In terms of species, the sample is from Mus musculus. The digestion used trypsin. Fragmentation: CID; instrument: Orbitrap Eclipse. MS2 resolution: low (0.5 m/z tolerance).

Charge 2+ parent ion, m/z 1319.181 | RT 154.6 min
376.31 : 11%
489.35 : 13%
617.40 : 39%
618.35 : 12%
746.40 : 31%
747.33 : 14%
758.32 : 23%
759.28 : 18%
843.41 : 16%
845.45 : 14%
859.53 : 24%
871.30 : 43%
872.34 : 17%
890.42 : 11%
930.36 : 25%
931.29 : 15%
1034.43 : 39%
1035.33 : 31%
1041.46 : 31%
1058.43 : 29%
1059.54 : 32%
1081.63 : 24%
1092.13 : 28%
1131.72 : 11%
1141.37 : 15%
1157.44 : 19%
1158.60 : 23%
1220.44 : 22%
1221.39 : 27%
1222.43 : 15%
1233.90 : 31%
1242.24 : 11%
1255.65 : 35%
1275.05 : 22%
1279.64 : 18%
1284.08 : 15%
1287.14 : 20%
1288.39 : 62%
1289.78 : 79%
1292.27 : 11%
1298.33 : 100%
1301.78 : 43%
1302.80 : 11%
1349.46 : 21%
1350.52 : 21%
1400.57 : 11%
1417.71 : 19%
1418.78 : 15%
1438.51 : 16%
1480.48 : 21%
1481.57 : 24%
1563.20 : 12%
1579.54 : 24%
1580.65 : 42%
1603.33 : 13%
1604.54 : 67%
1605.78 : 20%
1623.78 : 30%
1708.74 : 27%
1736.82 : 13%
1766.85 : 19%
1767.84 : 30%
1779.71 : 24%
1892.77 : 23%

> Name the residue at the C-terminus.
Lysine (K)

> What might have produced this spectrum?
1) (tmt)-EGGGNNLYGEEMVQALEQLK(tmt) (99%)

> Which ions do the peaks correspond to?
1288.39,y9
871.30,b7
617.40,y3
1034.43,b8
1035.33,b8 isotope
746.40,y4
1041.46,y7-NH3
1058.43,y7
930.36,y6
1481.57,b12 isotope
859.53,y5
1579.54,b13
758.32,b6
1220.44,b10
1349.46,b11
1480.48,b12
1350.52,b11 isotope
1417.71,y10
1766.85,y13
1157.44,y8
872.34,b7 isotope
843.41,a7
931.29,y6 isotope
1418.78,y10 isotope
747.33,y4 isotope
489.35,y2
618.35,y3 isotope
1400.57,y10-NH3
376.31,y1

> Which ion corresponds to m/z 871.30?
It is b7 at m/z 871.30: the first 7 residues (EGGGNNL), charge 1+.